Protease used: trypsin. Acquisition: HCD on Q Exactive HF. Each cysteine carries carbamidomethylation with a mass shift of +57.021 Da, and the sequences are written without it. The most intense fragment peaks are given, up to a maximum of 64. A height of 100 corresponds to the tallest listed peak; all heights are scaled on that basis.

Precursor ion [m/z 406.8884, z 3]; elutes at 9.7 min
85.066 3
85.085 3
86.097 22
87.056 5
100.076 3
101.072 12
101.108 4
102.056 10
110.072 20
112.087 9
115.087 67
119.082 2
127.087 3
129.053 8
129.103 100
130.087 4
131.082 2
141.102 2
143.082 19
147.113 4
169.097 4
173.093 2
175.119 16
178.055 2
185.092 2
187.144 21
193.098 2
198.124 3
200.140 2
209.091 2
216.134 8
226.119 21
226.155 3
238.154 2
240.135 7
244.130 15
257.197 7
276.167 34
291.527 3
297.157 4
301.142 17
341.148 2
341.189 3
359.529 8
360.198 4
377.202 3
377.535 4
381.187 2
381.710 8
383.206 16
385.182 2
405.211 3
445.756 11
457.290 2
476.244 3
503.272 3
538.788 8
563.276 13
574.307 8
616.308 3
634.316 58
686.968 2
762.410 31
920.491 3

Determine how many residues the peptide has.
It contains 12 residues.

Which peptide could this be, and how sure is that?
AAADKKASAETR
Conf.: 0.99

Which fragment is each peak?
101.108 → Imm-K
102.056 → Imm-E
112.087 → Imm-R-NH3
115.087 → a2
143.082 → b2
175.119 → y1
200.140 → int(KA)
216.134 → int(DK-CO)
244.130 → int(DK)
257.197 → int(KK)
276.167 → y2
359.529 → y10+++
381.710 → y7++
383.206 → y11+++
405.211 → y3
445.756 → y8++
476.244 → y4
503.272 → y9++
538.788 → y10++
563.276 → y5
574.307 → y11++
616.308 → y6-H2O
634.316 → y6
762.410 → y7